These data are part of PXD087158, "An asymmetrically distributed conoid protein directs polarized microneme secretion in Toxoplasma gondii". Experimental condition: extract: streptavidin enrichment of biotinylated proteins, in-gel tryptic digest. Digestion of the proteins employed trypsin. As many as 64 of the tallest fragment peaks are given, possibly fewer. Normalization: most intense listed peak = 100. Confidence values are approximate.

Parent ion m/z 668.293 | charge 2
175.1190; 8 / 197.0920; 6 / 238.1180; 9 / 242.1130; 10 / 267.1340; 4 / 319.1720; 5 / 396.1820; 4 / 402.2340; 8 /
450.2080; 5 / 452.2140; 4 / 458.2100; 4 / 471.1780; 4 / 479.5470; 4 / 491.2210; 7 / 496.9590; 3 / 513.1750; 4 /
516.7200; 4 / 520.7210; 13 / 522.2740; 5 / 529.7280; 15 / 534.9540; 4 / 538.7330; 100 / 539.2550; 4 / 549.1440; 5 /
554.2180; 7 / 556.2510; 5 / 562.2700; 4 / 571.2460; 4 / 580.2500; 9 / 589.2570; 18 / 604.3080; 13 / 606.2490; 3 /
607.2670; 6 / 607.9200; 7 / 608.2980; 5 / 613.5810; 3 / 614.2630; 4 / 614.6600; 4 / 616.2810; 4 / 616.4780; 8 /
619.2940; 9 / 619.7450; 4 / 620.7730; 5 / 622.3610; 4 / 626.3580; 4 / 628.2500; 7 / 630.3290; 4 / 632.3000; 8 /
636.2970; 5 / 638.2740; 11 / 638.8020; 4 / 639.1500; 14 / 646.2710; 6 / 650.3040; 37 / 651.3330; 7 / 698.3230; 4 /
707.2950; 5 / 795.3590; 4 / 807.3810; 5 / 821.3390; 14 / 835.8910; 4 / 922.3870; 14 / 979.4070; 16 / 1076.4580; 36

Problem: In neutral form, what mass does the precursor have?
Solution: First m/z − 1.00728, then × 2: 1334.571 Da.

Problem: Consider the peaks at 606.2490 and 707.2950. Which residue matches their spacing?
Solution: The match is threonine (T): gap 101.0460, residue mass 101.0477.

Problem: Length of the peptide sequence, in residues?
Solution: 15 amino acid residues.

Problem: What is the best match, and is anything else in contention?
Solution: ASTPGTGGTDGDGSR (confident)

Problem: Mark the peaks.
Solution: 538.73 -> y12^2+, 1076.46 -> y12, 589.26 -> y13^2+, 979.41 -> y11, 529.73 -> y12-18^2+, 922.39 -> y10, 821.34 -> y9, 242.11 -> b3-18, 580.25 -> y13-18^2+, 175.12 -> y1, 491.22 -> y5, 319.17 -> y3, 707.30 -> y7, 606.25 -> y6

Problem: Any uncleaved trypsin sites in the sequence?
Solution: Zero missed sites.